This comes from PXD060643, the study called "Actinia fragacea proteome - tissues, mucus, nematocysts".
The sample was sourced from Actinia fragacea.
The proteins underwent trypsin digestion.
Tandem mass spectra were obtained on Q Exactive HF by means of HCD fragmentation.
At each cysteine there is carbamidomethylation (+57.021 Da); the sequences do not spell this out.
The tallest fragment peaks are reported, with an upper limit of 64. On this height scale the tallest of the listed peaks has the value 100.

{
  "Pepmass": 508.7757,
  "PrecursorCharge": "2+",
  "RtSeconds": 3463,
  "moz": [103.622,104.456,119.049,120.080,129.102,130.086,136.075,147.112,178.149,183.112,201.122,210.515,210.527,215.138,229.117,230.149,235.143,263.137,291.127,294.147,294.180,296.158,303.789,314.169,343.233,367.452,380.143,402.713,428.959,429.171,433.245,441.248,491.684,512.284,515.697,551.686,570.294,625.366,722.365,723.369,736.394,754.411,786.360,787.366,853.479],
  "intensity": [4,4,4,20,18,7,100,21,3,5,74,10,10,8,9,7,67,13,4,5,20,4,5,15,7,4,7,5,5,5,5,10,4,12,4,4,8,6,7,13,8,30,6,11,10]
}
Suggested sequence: YVEIAFFK
Reliability: very high
Mods: none; Formula: C52H73N9O12; Precursor error: -1.0 ppm; Intensity explained: 75%; Cleavages seen: 7 of 7; Measured neutral mass: 1015.537 Da; Specificity: one end was not made by the enzyme
Matched peaks: {"imm. Y": 136.08, "int(VE-CO)": 201.12, "a2+": 235.14, "y6+": 754.41, "y1+": 147.11, "imm. F": 120.08, "y2+": 294.18, "y1-H2O+": 129.10, "int(EIA)": 314.17, "b2+": 263.14, "b6+": 723.37, "y4+": 512.28, "y3+": 441.25, "y7+": 853.48, "int(VE)": 229.12, "y6-H2O+": 736.39, "y1-NH3+": 130.09, "y5+": 625.37, "int(EIA-H2O)": 296.16}